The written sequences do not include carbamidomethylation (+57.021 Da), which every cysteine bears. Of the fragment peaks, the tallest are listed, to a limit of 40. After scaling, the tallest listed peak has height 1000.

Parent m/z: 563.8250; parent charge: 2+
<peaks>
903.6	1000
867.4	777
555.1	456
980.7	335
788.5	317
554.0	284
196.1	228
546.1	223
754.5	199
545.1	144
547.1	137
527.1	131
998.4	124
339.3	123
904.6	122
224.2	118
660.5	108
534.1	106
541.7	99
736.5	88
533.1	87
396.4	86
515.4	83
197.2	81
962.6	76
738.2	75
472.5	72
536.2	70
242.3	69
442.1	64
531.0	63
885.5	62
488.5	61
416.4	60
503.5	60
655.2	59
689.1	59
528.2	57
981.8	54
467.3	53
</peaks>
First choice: QID(-h2o)GASTVLLK
Estimated confidence: more likely than not, 65%
Next best: none of these (less likely, 35%)
Precursor neutral mass: 1125.635 Da
Peak identities: 867.4 -> b9; 555.1 -> prec-H2O++; 980.7 -> b10; 788.5 -> y8; 754.5 -> b8; 998.4 -> y10; 339.3 -> b3; 224.2 -> b2-H2O; 660.5 -> y6; 736.5 -> b8-H2O; 396.4 -> b4; 962.6 -> b10-H2O; 472.5 -> y4; 536.2 -> b6-H2O; 885.5 -> y9; 655.2 -> b7; 467.3 -> b5

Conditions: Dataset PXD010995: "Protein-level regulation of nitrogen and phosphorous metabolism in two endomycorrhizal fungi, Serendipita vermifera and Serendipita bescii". Biological source: Serendipita vermifera MAFF 305830. Conditions of this sample: method: 2D LC-MS/MS, LTQ Orbitrap. Digestion protease: trypsin. Fragments were measured at unit resolution, so match them within 0.5 m/z.